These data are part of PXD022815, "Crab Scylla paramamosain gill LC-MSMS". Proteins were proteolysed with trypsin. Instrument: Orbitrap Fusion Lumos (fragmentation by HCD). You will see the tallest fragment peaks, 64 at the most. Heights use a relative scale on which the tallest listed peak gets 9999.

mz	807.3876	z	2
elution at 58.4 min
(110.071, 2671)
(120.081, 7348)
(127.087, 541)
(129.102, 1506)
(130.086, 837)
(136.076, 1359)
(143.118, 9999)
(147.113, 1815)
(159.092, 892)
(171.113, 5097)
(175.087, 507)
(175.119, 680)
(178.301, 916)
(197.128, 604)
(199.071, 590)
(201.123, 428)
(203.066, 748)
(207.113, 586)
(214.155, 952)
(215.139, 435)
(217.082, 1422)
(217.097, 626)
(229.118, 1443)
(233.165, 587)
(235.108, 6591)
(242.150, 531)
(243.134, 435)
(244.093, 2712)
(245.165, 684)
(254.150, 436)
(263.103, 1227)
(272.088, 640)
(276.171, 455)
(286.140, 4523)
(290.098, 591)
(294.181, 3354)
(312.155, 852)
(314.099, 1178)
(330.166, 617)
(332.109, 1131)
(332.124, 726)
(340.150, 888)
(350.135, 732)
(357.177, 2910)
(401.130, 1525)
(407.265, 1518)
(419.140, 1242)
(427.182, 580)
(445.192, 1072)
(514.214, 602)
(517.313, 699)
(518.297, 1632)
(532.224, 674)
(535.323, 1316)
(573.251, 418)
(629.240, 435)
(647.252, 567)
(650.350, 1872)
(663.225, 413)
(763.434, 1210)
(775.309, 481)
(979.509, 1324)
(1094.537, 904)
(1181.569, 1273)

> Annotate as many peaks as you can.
{"y1 +K": 147.113, "y2 +F": 294.181, "y3 +L": 407.265, "y4 +Q": 535.323, "y5 +D": 650.350, "y6 +I": 763.434, "y8 +SE": 979.509, "y9 +D": 1094.537, "y10 +S": 1181.569, "b2 +GL": 171.113, "b3 +D": 286.140, "y1-H2O": 129.102, "y1-NH3": 130.086, "y2-H2O": 276.171, "y4-H2O": 517.313, "y4-NH3": 518.297, "a2": 143.118, "int. SE-H2O": 199.071, "int. LD-CO": 201.123, "int. SD": 203.066, "int. FS-CO": 207.113, "int. QL-CO": 214.155, "int. EI-CO": 215.139, "int. SE": 217.082, "int. FS-H2O": 217.097, "int. LD": 229.118, "int. FS": 235.108, "int. QL": 242.150, "int. EI": 243.134, "int. DQ": 244.093, "int. DF": 263.103, "int. SDS-H2O": 272.088, "int. SDS": 290.098, "int. SEI-H2O": 312.155, "int. DSE-H2O": 314.099, "int. SEI": 330.166, "int. DSE": 332.109, "int. DFS-H2O": 332.124, "int. DFS": 350.135, "int. IDQ": 357.177, "int. SDSE": 419.140, "int. DSEI": 445.192, "imm. F": 120.081}

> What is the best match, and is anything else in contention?
GLDFSDSEIDQLFK (very high, 99%)